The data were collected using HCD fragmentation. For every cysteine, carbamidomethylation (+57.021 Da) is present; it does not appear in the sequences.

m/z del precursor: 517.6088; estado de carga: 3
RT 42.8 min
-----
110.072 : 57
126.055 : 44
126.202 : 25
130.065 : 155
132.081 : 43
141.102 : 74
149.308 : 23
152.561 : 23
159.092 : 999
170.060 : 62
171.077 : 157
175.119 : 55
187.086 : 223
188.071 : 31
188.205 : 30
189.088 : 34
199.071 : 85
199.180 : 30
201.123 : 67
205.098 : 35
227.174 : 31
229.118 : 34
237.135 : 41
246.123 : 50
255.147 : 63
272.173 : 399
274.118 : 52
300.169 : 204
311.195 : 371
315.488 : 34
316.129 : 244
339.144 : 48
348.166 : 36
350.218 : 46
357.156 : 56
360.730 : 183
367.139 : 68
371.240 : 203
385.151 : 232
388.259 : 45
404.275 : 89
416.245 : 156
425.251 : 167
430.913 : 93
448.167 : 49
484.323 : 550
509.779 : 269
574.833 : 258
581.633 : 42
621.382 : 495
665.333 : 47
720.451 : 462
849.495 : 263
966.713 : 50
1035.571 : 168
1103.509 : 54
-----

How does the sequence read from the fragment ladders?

Precursor (3+) at m/z 517.6088: neutral mass 1549.805 Da.

y series from the C-terminal end, starting value H2O + H+ (19.018):
y1 175.119: +156.101 = R
y2 272.173: +97.054 = P
y3 371.240: +99.067 = V
y4 484.323: +113.083 = L/I
y5 621.382: +137.059 = H
y6 720.451: +99.069 = V
y7 849.495: +129.044 = E
y8 1035.571: +186.076 = W
Last y ion to MH+: 515.24 = an unresolved gap

The steps fix <gap 515.24>WEVHLVPR, where a mass stands for residues that they leave open. Each L may be isoleucine.

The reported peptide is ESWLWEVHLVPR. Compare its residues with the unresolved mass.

Gap 515.24 -> ESWL (515.238)
Whole peptide: calculated 1549.804 Da, measured 1549.805.

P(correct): 99%
Identified fragments: {"y1": 175.119, "y2": 272.173, "y3": 371.240, "y4": 484.323, "y5": 621.382, "y5^2+": 311.195, "y6": 720.451, "y6^2+": 360.730, "y7": 849.495, "y7^2+": 425.251, "y8": 1035.571, "y9^2+": 574.833, "y2-NH3": 255.147, "y7-H2O^2+": 416.245, "y8-NH3^2+": 509.779, "b2-H2O": 199.071, "b3-H2O": 385.151, "a2": 189.088, "internal-EV-CO": 201.123, "internal-EV": 229.118, "internal-VH": 237.135, "internal-SW-CO": 246.123, "internal-SW": 274.118, "internal-WL": 300.169, "internal-WE": 316.129, "internal-VHL": 350.218, "immonium H": 110.072, "immonium W": 159.092}